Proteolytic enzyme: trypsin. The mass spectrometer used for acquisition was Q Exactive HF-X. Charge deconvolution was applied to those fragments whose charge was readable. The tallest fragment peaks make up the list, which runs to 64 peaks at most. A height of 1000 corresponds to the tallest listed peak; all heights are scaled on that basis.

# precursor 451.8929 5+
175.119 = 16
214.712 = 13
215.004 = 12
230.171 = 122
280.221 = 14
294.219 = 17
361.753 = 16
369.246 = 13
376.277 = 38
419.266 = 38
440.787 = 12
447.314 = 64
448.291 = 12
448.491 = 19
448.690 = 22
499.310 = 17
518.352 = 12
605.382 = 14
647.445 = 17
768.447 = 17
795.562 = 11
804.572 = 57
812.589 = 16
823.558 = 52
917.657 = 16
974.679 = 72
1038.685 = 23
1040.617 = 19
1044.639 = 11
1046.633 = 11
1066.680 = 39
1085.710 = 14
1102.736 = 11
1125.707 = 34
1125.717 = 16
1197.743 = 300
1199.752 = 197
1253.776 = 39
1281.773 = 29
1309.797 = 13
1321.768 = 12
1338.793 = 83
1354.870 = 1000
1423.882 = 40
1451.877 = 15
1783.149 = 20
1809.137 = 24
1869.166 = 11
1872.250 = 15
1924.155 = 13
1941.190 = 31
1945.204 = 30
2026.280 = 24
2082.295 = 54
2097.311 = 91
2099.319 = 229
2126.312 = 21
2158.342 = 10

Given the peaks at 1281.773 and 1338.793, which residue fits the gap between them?
Difference 57.020, in line with glycine (G) (residue mass 57.021).

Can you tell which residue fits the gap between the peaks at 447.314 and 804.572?
The spacing of 357.258 matches lysine (K) with a TMT 6/10/11-plex tag, whose residue mass is 357.258.

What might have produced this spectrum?
- [+229.1629]-RPK[+229.1629]PESQGIK[+229.1629]AK[+229.1629] | 0.99

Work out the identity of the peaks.
whole tag 230.171; y_1 376.277; y_2 447.314; parent-H2O(5+) 448.291; parent-NH3(5+) 448.491; parent-NH3(5+) iso1 448.690; y_3 804.572; a_3 812.589; b_3-NH3 823.558; y_4 917.657; y_5 974.679; a_5 1038.685; b_5 1066.680; y_6-NH3 1085.710; y_6 1102.736; a_7 1253.776; b_7 1281.773; b_8-NH3 1321.768; b_8 1338.793; a_9 1423.882; b_9 1451.877; b_10 1809.137

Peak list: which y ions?
y1, y2, y3, y4, y5 and y6.